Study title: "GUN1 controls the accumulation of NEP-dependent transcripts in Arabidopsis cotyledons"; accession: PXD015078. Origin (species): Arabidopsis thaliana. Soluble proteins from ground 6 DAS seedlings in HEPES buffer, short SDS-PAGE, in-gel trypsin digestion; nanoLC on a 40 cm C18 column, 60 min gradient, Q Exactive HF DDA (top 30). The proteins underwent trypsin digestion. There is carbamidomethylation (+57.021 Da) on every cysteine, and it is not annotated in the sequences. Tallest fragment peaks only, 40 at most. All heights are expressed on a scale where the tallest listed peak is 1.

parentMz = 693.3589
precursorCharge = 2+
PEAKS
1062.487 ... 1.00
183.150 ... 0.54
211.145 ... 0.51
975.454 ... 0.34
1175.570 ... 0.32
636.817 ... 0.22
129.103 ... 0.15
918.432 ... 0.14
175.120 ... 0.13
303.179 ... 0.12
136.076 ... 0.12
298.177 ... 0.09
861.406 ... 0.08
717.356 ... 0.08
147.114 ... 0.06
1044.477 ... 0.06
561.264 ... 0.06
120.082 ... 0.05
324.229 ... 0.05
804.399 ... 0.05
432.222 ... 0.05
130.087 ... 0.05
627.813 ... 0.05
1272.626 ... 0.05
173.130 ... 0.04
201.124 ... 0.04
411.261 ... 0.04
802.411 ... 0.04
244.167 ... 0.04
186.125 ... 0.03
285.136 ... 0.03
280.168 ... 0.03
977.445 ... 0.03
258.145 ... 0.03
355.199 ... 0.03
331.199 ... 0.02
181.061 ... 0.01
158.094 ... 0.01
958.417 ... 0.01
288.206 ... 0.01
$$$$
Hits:
* LPISGGGSGVEEQR | confident, 99%
Molecular formula: C57H96N18O22
Calculated mass: 1384.6947 Da
Mass error: +6.2 ppm
Intensity explained: 85%
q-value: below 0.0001
Order not shown by the fragments: G7-S8, G9-V10
Annotation: 158.094 y1-NH3, 173.130 int. IS-CO, 175.120 y1, 183.150 a2, 201.124 int. IS, 211.145 b2, 258.145 int. ISG, 280.168 int. PIS-H2O, 298.177 int. PIS, 303.179 y2, 324.229 b3, 355.199 int. PISG, 411.261 b4, 432.222 y3, 561.264 y4, 627.813 y13-H2O^2+, 636.817 y13^2+, 717.356 y6, 861.406 y8, 918.432 y9, 975.454 y10, 1044.477 y11-H2O, 1062.487 y11, 1175.570 y12, 1272.626 y13